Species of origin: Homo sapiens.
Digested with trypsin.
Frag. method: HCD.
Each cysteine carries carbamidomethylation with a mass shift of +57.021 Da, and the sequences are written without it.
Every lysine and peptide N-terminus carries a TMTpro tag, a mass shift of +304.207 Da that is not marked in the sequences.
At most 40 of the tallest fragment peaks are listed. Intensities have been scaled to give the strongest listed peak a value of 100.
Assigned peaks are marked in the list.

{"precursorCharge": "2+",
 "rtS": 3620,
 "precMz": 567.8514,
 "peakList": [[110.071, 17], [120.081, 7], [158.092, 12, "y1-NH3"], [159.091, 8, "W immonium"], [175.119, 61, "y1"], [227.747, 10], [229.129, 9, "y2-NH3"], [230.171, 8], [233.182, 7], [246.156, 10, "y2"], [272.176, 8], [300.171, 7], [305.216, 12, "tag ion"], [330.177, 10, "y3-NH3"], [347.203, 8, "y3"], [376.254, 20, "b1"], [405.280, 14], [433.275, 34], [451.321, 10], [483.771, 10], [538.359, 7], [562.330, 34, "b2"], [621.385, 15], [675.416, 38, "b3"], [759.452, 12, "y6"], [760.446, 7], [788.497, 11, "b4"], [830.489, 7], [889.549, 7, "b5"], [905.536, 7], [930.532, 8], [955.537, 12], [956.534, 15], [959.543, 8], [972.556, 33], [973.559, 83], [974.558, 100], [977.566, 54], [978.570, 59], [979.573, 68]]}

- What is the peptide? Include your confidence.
  * AWLITAR (98%)

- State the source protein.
  Integrator complex subunit 10 (INTS10, Q9NVR2), residues 27 to 33.

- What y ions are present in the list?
  y1, y2, y3 and y6.